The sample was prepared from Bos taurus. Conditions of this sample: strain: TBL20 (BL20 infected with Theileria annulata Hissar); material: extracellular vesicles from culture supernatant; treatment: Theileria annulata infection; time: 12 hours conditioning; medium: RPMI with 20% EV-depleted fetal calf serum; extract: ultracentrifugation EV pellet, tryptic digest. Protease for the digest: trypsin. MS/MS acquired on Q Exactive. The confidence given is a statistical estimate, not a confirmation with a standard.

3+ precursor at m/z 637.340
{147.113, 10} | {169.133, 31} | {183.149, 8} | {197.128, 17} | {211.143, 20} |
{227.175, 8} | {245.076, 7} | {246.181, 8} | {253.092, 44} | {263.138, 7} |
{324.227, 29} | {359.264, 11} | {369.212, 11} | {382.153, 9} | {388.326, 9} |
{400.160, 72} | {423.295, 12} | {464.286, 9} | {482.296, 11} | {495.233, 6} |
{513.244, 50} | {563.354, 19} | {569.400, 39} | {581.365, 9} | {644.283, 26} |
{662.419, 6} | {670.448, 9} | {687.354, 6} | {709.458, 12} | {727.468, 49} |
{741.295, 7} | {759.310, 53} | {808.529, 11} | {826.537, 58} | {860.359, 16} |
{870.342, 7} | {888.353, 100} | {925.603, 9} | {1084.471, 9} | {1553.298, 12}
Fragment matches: 147.11 (y1+), 169.13 (int. PV-CO), 183.15 (int. PL-CO), 197.13 (int. PV), 211.14 (int. PL), 227.18 (int. LL), 245.08 (int. DE), 246.18 (y2+), 253.09 (b2+), 324.23 (int. PLL), 359.26 (y3+), 369.21 (int. GTPL), 382.15 (b3-H2O+), 400.16 (b3+), 423.30 (int. PLLV), 495.23 (b4-H2O+), 513.24 (b4+), 569.40 (y5+), 644.28 (b5+), 670.45 (y6+), 709.46 (y7-H2O+), 727.47 (y7+), 741.30 (b6-H2O+), 759.31 (b6+), 808.53 (y8-H2O+), 826.54 (y8+), 860.36 (a7+), 870.34 (b7-H2O+), 888.35 (b7+), 925.60 (y9+), 1084.47 (b9+)
Sequence: DHFLMDEPVVGTPLLVK
How sure: secure, 99%
Other possibilities: none close
Mods: none
Calculated mass: 1909.0019 Da
Share of listed intensity explained: 90%
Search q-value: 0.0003
Species: Bos taurus
Measured neutral mass: 1908.998 Da